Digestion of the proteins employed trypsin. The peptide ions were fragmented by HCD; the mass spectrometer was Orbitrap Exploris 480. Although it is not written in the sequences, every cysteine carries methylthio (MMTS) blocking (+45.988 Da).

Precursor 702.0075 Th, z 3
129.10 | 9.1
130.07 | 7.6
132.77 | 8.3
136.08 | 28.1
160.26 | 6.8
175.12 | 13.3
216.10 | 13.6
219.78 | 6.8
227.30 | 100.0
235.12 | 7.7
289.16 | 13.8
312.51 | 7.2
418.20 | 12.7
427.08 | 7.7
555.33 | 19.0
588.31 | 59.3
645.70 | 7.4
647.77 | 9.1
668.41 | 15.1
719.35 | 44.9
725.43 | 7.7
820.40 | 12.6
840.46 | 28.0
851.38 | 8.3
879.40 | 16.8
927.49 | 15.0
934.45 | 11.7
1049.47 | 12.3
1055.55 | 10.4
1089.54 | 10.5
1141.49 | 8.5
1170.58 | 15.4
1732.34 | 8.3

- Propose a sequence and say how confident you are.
  IRVDALGDSQDNTMGLENR
Assignment confidence: very strong, 99%

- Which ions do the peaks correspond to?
  175.12,y1
289.16,y2
418.20,y3
588.31,y5
719.35,y6
820.40,y7
934.45,y8
1049.47,y9
555.33,b5
668.41,b6
725.43,b7
840.46,b8
927.49,b9
1055.55,b10
1170.58,b11
216.10,int. SQ

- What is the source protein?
  Probable nucleolar protein 5-2 (NOP5-2, Q9MAB3), residues 369 to 387.

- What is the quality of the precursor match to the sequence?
  The calculated m/z comes out at 702.0078, for an error of -0.4 ppm.

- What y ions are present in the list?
  y1, y2, y3, y5, y6, y7, y8 and y9.

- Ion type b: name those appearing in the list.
  b5, b6, b7, b8, b9, b10 and b11.